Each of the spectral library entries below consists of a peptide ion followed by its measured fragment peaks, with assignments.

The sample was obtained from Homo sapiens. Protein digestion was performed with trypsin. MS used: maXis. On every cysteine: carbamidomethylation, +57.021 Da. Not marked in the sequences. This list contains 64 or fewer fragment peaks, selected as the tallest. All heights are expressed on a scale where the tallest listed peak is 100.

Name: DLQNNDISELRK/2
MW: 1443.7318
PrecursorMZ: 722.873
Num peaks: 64
288.188 3
357.179 3 b3+
370.150 2
398.141 4
416.142 5
416.302 5 y3+
417.251 6
472.173 5
486.273 2
487.200 3
488.285 7
491.289 2
531.188 4
548.292 2
553.253 2
585.265 3 b5+
598.258 3
601.361 13
613.243 4
627.310 2
631.245 8
632.379 9 y5+
641.233 6
659.243 10
665.266 3
666.343 3
688.398 37
700.282 2 b6+
712.357 3
714.854 2
725.058 3
745.457 4 y6+
758.301 4
766.384 3
787.465 35
841.747 3
845.373 3
860.482 3 y7+
874.432 2
889.974 3
892.096 3
897.444 2
961.476 2
974.538 8 y8+
1030.570 10
1032.593 8
1072.567 3
1073.516 6
1088.573 16 y9+
1090.492 5
1199.592 21 y10-NH3+
1216.642 22 y10+
1217.558 2
1226.624 5
1329.710 7 y11+
1347.670 3
1384.702 2
1400.708 3
1409.758 5
1425.749 7
1427.711 32
1444.742 100 prec+
1700.797 4
2525.199 4
Chance of being right: 99%